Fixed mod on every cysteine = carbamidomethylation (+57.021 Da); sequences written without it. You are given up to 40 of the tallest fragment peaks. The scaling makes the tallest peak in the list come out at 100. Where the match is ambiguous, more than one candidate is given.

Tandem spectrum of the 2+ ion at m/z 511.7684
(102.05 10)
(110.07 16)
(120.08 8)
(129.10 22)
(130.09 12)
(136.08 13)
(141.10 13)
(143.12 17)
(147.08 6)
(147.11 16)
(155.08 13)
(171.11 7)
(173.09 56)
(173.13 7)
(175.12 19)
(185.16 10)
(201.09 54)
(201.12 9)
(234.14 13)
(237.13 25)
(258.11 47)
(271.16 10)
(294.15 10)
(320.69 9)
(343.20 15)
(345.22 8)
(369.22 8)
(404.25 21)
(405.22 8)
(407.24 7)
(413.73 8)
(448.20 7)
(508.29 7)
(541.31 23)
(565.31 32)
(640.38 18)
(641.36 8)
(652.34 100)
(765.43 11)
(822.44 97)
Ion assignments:
175.12  y1
345.22  y3
508.29  y4
565.31  y5
652.34  y6
765.43  y7
822.44  y8
201.09  b2
258.11  b3
173.09  a2
143.12  internal GL-CO
171.11  internal GL
173.13  internal LS-CO
201.12  internal LS
102.05  E immonium
136.08  Y immonium
First choice: AEGLSGYAVR - secure, 99%
Modifications: none
Calculated monoisotopic mass: 1021.5193 Da
Precursor error: +2.9 ppm
Cleavages seen: 7 of 9
Protein: Sperm microtubule inner protein 8 (SPMIP8, Q6URK8)
Position in protein: 154-163
Organism: Homo sapiens

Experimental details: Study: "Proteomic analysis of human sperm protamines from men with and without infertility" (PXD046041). Sample: Homo sapiens. Sample details: material: sperm; extract: acid-extracted protamines, gel bands of protamine 1 and 2. For digestion, trypsin was used. The peptides were measured on Orbitrap Fusion Lumos.